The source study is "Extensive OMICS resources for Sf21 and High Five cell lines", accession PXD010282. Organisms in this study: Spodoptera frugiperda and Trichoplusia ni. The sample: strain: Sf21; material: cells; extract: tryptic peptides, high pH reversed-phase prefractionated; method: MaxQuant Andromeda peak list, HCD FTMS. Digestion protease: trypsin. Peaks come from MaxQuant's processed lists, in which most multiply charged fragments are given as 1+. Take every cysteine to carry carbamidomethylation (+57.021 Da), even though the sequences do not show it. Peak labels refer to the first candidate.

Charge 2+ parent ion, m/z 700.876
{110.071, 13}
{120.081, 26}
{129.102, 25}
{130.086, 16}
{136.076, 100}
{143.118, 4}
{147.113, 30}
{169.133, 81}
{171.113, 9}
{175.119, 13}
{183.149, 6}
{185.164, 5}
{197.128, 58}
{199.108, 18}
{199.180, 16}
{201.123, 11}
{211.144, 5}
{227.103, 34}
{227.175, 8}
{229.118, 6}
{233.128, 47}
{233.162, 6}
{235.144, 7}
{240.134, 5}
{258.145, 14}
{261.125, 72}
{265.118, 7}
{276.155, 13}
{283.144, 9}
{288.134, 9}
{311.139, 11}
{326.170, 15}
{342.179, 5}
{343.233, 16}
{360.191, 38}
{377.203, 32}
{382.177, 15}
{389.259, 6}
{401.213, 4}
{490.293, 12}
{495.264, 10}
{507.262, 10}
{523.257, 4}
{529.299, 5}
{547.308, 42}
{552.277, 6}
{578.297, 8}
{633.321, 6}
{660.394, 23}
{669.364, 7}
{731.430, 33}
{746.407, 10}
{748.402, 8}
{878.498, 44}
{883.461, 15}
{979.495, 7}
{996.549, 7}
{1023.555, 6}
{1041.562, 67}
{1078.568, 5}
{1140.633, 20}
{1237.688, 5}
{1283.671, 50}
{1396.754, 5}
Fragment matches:
y(1) +K 147.113
y(2) +E 276.155
y(3) +T 377.203
y(4) +L 490.293
y(5) +G 547.308
y(6) +L 660.394
y(7) +A 731.430
y(8) +F 878.498
y(9) +Y 1041.562
y(10) +V 1140.633
y(11) +P 1237.688
b(2) +YP 261.125
b(3) +V 360.191
b(4) +Y 523.257
y(1)-H2O 129.102
y(1)-NH3 130.086
y(2)-H2O 258.145
y(5)-H2O 529.299
y(9)-H2O 1023.555
b(3)-H2O 342.179
a(2) 233.128
a(4) 495.264
int LG-CO 143.118
int PV-CO 169.133
int LG 171.113
int PV 197.128
int YF-CO 283.144
int YF 311.139
int YFA 382.177
int PVYF 507.262
int PVYFA 578.297
immonium F 120.081
immonium Y 136.076
ID: YPVYFALGLTEK
Certainty: 0.99
Chemical formula: C69H101N13O18
Intensity explained: 73%
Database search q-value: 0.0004
Residues the ladder does not order: none